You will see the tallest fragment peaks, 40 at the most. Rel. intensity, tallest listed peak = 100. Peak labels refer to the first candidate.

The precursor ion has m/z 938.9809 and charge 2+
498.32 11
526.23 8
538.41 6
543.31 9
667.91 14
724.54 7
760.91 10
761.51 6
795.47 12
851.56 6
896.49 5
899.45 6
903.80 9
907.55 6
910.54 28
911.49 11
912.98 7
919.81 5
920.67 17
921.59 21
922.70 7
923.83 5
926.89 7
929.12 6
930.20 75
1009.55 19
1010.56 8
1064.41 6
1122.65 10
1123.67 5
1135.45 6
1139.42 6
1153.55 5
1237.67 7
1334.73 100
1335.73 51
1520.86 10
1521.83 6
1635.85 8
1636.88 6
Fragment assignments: {"y6": 724.54, "y7": 795.47, "y8": 910.54, "y9": 1009.55, "y10": 1122.65, "y11": 1237.67, "y12": 1334.73, "y12++": 667.91, "y13": 1520.86, "y13++": 760.91, "y14": 1635.85, "b4": 543.31, "b10": 1153.55, "b4-NH3": 526.23, "b7-NH3": 851.56, "b9-H2O": 1064.41, "b10-H2O": 1135.45, "parent-H2O++": 930.20, "y8 M+1": 911.49, "y9 M+1": 1010.56, "y10 M+1": 1123.67, "y12 M+1": 1335.73, "y13 M+1": 1521.83, "y14 M+1": 1636.88}
Candidate sequences: {"QLDWPDLVDAFSMVLK": 0.99}
Elemental formula: C87H133N19O25S
Share of listed intensity explained: 77%
Cleavages seen: 9 of 15
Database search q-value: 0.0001
Precursor neutral mass: 1875.947 Da

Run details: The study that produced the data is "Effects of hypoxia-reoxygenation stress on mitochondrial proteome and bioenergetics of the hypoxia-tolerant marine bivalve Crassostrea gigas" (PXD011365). The biological material was derived from Magallana gigas. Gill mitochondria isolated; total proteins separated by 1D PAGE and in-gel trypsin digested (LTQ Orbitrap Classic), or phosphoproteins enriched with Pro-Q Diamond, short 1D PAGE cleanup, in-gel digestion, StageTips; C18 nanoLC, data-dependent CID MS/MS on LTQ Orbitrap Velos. Recorded for this sample: material: gill mitochondria; extract: phosphoprotein-enriched mitochondrial proteins. Digestion of the proteins employed trypsin. The fragment scans are low resolution (about ±0.5 m/z).